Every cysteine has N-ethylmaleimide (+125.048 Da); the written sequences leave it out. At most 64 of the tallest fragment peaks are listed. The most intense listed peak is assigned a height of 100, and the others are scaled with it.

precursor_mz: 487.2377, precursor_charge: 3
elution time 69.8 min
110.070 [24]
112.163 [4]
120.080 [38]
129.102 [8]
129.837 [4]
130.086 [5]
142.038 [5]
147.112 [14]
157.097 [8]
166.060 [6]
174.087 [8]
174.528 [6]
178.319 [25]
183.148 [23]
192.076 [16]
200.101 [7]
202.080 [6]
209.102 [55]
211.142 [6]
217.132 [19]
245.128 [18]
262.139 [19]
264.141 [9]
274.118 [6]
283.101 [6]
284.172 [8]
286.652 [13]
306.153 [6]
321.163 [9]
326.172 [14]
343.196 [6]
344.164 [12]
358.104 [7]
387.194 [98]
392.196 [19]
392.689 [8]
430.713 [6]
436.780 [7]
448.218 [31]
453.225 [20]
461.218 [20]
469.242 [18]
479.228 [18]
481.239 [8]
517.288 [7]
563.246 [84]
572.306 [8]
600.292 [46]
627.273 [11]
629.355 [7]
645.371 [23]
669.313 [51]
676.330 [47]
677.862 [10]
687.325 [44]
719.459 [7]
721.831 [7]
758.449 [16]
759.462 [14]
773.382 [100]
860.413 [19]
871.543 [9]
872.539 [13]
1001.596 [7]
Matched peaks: 147.112 is y(1) | 262.139 is y(2) | 448.218 is y(3) | 563.246 is y(4) | 676.330 is y(5) | 773.382 is y(6) | 387.194 is y(6)^2 | 860.413 is y(7) | 430.713 is y(7)^2 | 209.102 is b(2) | 306.153 is b(3) | 453.225 is b(4) | 600.292 is b(5) | 687.325 is b(6) | 344.164 is b(6)^2 | 392.689 is b(7)^2 | 129.102 is y(1)-H2O | 130.086 is y(1)-NH3 | 669.313 is b(6)-H2O | 481.239 is precursor-H2O^3 | 183.148 is internal PI-CO | 211.142 is internal PI | 217.132 is internal PF-CO | 245.128 is internal PF | 326.172 is internal PID | 392.196 is internal PFF | 479.228 is internal PFFS | 627.273 is internal PIDWD | 110.070 is Imm-H | 120.080 is Imm-F
First choice: AHPFFSPIDWDK [99%]
Elemental formula: C71H94N16O18
Monoisotopic mass: 1458.6932 Da
Precursor error: -1.3 ppm
Explained intensity: 72%
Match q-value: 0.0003

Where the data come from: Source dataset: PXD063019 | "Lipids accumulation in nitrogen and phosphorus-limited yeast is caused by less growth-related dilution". The study's record names Yarrowia lipolytica and Rhodotorula toruloides. The sample: strain: IFO0880; material: cells; method: label-free data-dependent acquisition, Orbitrap Fusion Lumos. Proteins were digested with trypsin. Fragmentation | HCD.